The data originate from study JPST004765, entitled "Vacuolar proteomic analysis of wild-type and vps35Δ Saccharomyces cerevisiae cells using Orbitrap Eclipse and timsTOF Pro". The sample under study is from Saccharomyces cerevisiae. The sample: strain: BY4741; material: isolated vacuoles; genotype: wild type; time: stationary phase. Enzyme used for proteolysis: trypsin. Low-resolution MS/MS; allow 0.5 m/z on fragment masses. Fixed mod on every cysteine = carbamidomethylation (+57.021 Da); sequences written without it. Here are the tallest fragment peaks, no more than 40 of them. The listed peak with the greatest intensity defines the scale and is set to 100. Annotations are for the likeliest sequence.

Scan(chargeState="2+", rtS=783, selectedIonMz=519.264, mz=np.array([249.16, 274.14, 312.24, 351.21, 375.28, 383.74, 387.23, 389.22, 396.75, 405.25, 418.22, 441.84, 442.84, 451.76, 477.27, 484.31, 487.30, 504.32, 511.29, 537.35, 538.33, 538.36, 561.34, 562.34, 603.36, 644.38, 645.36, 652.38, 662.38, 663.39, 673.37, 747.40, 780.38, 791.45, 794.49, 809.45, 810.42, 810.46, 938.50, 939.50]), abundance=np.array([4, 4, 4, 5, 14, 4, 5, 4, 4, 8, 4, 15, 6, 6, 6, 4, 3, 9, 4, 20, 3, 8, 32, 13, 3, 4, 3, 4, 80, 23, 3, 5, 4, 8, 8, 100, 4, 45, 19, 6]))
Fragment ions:
* 375.28 = y3 +SLR
* 504.32 = y4 +E
* 561.34 = y5 +G
* 662.38 = y6 +T
* 809.45 = y7 +F
* 405.25 = y7(2+)
* 938.50 = y8 +E
* 477.27 = b4
* 487.30 = y4-NH3
* 644.38 = y6-H2O
* 791.45 = y7-H2O
* 562.34 = y5 13C
* 810.42 = y7 13C
* 939.50 = y8 13C
Proposed sequence: VEFTGESLR (near certain)
Chemical formula: C45H72N12O16 | Intensity explained: 61% | Backbone bonds with an ion: 6 of 8 | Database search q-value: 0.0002 | Source protein: V-type proton ATPase subunit B (VMA2, P16140) | Measured neutral mass: 1036.513 Da | Residues whose order the peaks leave open: S7-R9